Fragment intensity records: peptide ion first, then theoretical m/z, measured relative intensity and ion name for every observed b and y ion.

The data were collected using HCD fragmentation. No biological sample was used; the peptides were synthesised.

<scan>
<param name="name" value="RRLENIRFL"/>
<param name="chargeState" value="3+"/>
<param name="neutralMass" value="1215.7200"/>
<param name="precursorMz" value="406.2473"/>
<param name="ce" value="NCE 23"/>
<MZ>278.172 662.398 435.271 548.355 132.102 279.170 335.193 391.735 469.786 157.108 452.766 904.525 213.650</MZ>
<intensity>999 723 632 595 556 551 542 534 195 180 180 124 124</intensity>
<ann>"b4++" "y5" "y3" "y4" "y1" "y2" "b5++" "b6++" "b7++" "b2++" "y7++" "y7" "b3++"</ann>
</scan>

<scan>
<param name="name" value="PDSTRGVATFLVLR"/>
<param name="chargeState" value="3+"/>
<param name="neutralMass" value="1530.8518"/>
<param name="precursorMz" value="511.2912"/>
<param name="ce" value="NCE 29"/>
<MZ>717.907 660.393 500.355 387.271 647.424 175.119 392.701 443.225 748.472 213.087 784.395 288.203 357.182 885.442 819.509 516.759 573.301 324.216 1032.511 616.877 713.358 374.739</MZ>
<intensity>999 681 390 284 252 195 184 183 127 120 118 97 90 90 83 80 62 61 55 48 48 31</intensity>
<ann>"y13++" "y12++" "y4" "y3" "y5" "y1" "b8++" "b9++" "y6" "b2" "b8" "y2" "b7++" "b9" "y7" "b10++" "b11++" "y5++" "b10" "y11++" "b7" "y6++"</ann>
</scan>

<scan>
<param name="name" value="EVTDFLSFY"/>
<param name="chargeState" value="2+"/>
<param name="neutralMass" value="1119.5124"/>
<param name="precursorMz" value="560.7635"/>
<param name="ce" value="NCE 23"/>
<MZ>182.081 329.150 792.377 416.182 939.446 705.345 592.261 229.118</MZ>
<intensity>999 379 143 128 127 118 108 62</intensity>
<ann>"y1" "y2" "b7" "y3" "b8" "b6" "b5" "b2"</ann>
</scan>

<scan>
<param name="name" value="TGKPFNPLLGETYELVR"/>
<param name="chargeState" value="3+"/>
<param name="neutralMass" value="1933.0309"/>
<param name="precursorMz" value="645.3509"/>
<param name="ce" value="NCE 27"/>
<MZ>371.698 645.336 966.489 1079.573 855.472 780.425 679.377 428.240 516.314 909.468 323.171 484.782 387.271 175.119 274.187 287.171 531.293 540.290 513.293 390.716 1025.578 159.076 340.192 577.814 1154.620 742.388 1192.657 824.441 774.391 455.237 1255.668 888.488 709.869 1289.710 596.832</MZ>
<intensity>999 900 898 549 302 274 250 216 161 134 133 110 94 74 65 51 47 45 41 35 29 29 20 18 18 16 14 11 10 8 6 5 4 3 3</intensity>
<ann>"b7++" "b6" "y8" "y9" "b8" "y6" "y5" "b8++" "y4" "y7" "b6++" "b9++" "y3" "y1" "y2" "b3" "b5" "y9++" "b10++" "y6++" "b10" "b2" "y5++" "b11++" "b11" "b7" "y10" "y14++" "b14++" "y7++" "b12" "y15++" "b13++" "y11" "y10++"</ann>
</scan>

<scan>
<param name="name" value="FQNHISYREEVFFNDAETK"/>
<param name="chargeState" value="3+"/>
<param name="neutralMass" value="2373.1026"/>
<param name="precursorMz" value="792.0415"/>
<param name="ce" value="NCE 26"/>
<MZ>867.902 1049.995 1063.982 248.160 924.444 702.339 992.974 963.942 276.134 448.240 824.378 824.386 775.873 652.805 971.447 147.113 527.236 640.320 677.310 999.461 1114.506 742.854 390.177 727.352</MZ>
<intensity>999 962 760 625 615 472 455 438 431 395 348 348 325 300 278 263 244 225 211 210 99 92 76 70</intensity>
<ann>"y14++" "y17++" "b17++" "y2" "y15++" "b11++" "y16++" "b15++" "b2" "y4" "y7" "y13++" "b12++" "b10++" "y8" "y1" "b4" "b5" "y6" "b16++" "b18++" "y12++" "b3" "b6"</ann>
</scan>

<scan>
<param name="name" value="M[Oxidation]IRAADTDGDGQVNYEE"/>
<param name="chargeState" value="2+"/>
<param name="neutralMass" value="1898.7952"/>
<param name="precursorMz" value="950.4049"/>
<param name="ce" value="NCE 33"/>
<MZ>1247.532 674.329 890.404 1062.452 531.730 1346.600 624.270 812.357 560.240 277.103 775.377 1119.474 559.302 440.166 673.804 947.425 1460.643 417.228 445.705 148.060 474.216 554.209 488.265 261.127</MZ>
<intensity>999 934 894 858 683 549 522 502 463 416 412 390 353 349 342 341 316 274 183 173 156 121 75 56</intensity>
<ann>"b12" "b6" "b8" "b10" "b10++" "b13" "b12++" "b15++" "b11++" "y2" "b7" "b11" "b5" "y3" "b13++" "b9" "b14" "b3" "b8++" "y1" "b9++" "y4" "b4" "b2"</ann>
</scan>

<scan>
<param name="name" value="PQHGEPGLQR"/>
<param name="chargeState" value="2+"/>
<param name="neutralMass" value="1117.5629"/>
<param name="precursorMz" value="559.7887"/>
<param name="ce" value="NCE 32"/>
<MZ>447.233 893.459 756.400 570.336 226.119 363.178 549.242 699.378 175.119 511.262</MZ>
<intensity>999 545 511 490 335 153 149 102 99 69</intensity>
<ann>"y8++" "y8" "y7" "y5" "b2" "b3" "b5" "y6" "y1" "y9++"</ann>
</scan>

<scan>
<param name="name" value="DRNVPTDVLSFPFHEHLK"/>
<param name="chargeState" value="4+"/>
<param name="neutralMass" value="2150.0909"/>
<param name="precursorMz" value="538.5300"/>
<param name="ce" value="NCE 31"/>
<MZ>485.247 454.243 798.374 907.478 627.835 571.293 386.178 527.777 663.357 897.442 1141.579 677.369 810.426 147.113 526.298 734.883 683.347 397.256 260.197 399.691 291.653 1054.547 785.407 449.225 342.177 556.291 272.135 332.182 1254.663 405.716 418.893 833.933 505.767 243.127</MZ>
<intensity>999 614 501 500 389 343 283 229 165 104 101 95 94 92 89 87 82 80 75 74 69 63 55 52 47 40 36 35 21 16 9 9 9 9</intensity>
<ann>"b4" "y7++" "b7" "y7" "y10++" "y9++" "b3" "y8++" "y5" "b8" "y9" "y11++" "y6" "y1" "y4" "y12++" "b6" "y3" "y2" "b7++" "b5++" "y8" "y13++" "b8++" "b6++" "y14+++" "b2" "y5++" "y10" "y6++" "y10+++" "y14++" "b9++" "b4++"</ann>
</scan>